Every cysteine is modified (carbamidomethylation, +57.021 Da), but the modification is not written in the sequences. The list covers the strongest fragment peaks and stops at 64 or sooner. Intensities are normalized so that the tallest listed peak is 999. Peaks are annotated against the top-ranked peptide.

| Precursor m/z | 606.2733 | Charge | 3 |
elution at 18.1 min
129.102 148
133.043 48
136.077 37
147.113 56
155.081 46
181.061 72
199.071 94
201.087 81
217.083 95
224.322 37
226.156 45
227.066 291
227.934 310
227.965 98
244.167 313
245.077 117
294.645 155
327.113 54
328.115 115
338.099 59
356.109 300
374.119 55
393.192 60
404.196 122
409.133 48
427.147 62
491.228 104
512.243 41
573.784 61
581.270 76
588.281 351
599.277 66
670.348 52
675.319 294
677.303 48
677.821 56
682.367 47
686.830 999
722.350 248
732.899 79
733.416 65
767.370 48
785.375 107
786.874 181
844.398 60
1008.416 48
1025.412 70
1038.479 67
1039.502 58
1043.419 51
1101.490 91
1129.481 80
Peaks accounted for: {"147.11": "y1 +K", "244.17": "y2 +P", "404.20": "y3 +C", "491.23": "y4 +S", "588.28": "y5 +P", "294.65": "y5²⁺", "675.32": "y6 +S", "573.78": "y10²⁺", "686.83": "y12²⁺ +PE", "722.35": "y13²⁺ +A", "786.87": "y14²⁺ +E", "245.08": "b2 +ED", "374.12": "b3 +E", "1043.42": "b9", "129.10": "y1-H2O", "226.16": "y2-H2O", "677.82": "y12-H2O²⁺", "227.07": "b2-H2O", "356.11": "b3-H2O", "427.15": "b4-H2O", "1025.41": "b9-H2O", "217.08": "a2", "201.09": "internal EA", "512.24": "internal PERE", "599.28": "internal PERES", "133.04": "immonium C(cam)"}
Assignment: EDEAPERESVSPSCPK (very strong, 99%)
PTMs: only the fixed ones
Formula: C73H117N21O31S
Error: +2.0 ppm
Explained intensity: 69%
Bonds covered: 11 of 15
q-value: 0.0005
Taxon: Heterocephalus glaber
Precursor neutral mass: 1815.798 Da
Peptide ends: one end was not made by the enzyme
Residues whose order the peaks leave open: E1-D2, P5-E6, R7-S9

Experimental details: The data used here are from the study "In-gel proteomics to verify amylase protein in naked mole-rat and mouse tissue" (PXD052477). The study's record names Mus musculus and Heterocephalus glaber. Sample details: extract: in-gel tryptic digest. The peptides come from proteins digested with trypsin. Which instrument and fragmentation? Orbitrap Exploris 480 and HCD.